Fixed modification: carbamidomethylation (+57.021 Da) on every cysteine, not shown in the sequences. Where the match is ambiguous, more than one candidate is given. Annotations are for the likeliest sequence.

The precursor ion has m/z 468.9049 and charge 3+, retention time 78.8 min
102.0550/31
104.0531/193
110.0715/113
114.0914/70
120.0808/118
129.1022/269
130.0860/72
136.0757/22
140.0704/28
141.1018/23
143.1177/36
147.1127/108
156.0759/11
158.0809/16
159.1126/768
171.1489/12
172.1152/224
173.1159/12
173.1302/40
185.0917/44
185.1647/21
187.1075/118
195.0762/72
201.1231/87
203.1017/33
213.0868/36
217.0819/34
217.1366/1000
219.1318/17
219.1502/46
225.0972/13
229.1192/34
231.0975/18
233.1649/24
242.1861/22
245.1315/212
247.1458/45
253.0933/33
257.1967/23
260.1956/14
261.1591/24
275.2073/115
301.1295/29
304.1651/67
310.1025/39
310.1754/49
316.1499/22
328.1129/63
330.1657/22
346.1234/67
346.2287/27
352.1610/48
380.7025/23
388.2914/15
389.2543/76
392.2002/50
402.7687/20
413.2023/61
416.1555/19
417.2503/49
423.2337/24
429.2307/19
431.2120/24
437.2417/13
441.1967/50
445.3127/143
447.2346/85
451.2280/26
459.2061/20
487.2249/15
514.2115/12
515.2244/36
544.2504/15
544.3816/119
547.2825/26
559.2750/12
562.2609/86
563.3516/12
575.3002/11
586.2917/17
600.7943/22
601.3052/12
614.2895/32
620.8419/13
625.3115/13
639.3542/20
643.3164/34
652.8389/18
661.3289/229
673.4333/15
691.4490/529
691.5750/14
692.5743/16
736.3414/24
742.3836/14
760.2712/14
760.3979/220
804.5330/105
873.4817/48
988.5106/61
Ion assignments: 102.0550 = Imm-E, 110.0715 = Imm-H, 129.1022 = y1-18, 130.0860 = y1-17, 136.0757 = Imm-Y, 147.1127 = y1, 159.1126 = a2, 187.1075 = b2, 310.1754 = y2, 316.1499 = b3, 328.1129 = int. ETD-18, 330.1657 = int. VET, 346.1234 = int. ETD, 352.1610 = int. VDH, 380.7025 = y6(2+), 416.1555 = int. DHY, 429.2307 = int. TDIV, 437.2417 = y7(2+), 447.2346 = y3, 451.2280 = int. VVDH, 459.2061 = int. ETDI, 514.2115 = b5-18, 515.2244 = int. VDHY, 544.2504 = y4-18, 562.2609 = y4, 600.7943 = y10-18(2+), 643.3164 = y5-18, 661.3289 = y5, 742.3836 = y6-18, 760.3979 = y6, 873.4817 = y7, 988.5106 = y8
Match: SVETDIVVDHYK
Confidence in the match: confident, 99%
PTMs: none | Explained intensity: 38% | Bonds covered: 10 of 11 | Protein match: Heat shock protein 75 kDa, mitochondrial (TRAP1, Q12931) | Position in protein: 549-560 | Organism: Homo sapiens | Cleavage: one end was not made by the enzyme | Residues the ladder does not order: S1-V2

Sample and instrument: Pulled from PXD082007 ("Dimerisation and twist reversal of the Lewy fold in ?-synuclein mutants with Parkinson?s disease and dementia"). Sample: Homo sapiens. Recorded for this sample: material: brain; extract: sarkosyl-insoluble fraction; method: label-free LC-MS/MS, Q Exactive Plus. Peptides were generated by digestion with trypsin. Note that fragmentation was by HCD.